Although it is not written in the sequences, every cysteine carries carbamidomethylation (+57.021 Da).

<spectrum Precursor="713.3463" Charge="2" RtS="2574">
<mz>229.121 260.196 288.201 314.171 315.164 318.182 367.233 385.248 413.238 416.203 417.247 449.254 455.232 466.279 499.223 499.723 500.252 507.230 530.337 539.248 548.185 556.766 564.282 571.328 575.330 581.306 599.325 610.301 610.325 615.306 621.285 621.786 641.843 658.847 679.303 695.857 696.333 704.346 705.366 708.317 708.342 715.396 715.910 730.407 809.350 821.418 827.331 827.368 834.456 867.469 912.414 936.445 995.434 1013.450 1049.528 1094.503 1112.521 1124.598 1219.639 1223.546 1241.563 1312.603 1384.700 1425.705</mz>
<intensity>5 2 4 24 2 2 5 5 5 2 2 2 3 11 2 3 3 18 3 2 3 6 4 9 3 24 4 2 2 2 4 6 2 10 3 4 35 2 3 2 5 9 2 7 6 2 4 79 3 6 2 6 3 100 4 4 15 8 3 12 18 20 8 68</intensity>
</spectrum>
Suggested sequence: LAEVWMDDYKR, high, 99%
Chemical formula: C64H96N16O19S
Theoretical neutral mass: 1424.6758 Da
Backbone bonds with an ion: 8 of 10
Observed mass: 1424.678 Da
Order not shown by the fragments: Y9-R11
Matched peaks:
466.279  y3 +YKR
581.306  y4 +D
696.333  y5 +D
827.368  y6 +M
1013.450  y7 +W
507.230  y7++
1112.521  y8 +V
556.766  y8++
1241.563  y9 +E
621.285  y9++
1312.603  y10 +A
314.171  b3 +LAE
413.238  b4 +V
599.325  b5 +W
449.254  y3-NH3
564.282  y4-NH3
679.303  y5-NH3
809.350  y6-H2O
995.434  y7-H2O
1094.503  y8-H2O
1223.546  y9-H2O
385.248  a4
571.328  a5
704.346  precursor-H2O++
548.185  internal WMDD
621.786  y9++ isotope

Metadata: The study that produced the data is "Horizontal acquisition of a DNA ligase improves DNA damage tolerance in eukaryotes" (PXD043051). The sample was sourced from Adineta vaga. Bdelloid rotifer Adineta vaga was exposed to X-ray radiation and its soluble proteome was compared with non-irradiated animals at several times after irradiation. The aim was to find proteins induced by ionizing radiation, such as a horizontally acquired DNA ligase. Sample conditions: material: whole animal soluble protein extract. Proteolysis was carried out with trypsin. Source instrument: timsTOF Pro.